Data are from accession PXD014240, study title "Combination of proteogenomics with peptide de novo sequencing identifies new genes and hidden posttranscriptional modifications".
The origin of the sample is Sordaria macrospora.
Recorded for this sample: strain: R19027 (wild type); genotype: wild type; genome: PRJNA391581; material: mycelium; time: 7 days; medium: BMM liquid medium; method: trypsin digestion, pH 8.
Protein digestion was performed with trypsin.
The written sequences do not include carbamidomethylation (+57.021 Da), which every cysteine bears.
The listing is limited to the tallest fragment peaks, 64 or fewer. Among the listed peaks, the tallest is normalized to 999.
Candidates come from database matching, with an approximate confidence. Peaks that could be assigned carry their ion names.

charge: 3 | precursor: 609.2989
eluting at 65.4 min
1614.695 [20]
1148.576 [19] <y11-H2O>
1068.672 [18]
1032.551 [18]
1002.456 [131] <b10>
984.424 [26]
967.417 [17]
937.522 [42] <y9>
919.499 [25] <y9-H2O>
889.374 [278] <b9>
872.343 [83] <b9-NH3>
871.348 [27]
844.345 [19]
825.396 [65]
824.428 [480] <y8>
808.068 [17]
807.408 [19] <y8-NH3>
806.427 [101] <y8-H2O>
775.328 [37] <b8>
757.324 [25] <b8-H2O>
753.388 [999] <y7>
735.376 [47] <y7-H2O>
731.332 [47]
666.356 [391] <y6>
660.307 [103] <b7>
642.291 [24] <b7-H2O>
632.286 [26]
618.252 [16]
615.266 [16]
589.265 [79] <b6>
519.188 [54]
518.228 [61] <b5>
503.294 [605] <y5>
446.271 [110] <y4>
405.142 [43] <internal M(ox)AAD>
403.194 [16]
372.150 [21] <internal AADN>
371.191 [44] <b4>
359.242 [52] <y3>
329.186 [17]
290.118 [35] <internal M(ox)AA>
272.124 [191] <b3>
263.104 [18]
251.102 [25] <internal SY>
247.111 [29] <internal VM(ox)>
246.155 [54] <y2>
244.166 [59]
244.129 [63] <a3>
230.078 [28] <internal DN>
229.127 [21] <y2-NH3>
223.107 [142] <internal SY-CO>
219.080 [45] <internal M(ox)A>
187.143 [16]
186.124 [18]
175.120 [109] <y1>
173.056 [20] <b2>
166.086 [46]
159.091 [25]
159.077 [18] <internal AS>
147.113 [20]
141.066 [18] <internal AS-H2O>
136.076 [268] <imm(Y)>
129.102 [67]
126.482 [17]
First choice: DGVVM(ox)AADNLASYGSLAR, probability 0.99
Modifications: oxidation on M5
Chemical formula: C76H124N22O28S
Theoretical neutral mass: 1824.8676 Da
Explained intensity: 87%
Bonds covered: 16 of 17
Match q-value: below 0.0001
Measured neutral mass: 1824.875 Da
Order not shown by the fragments: D1-G2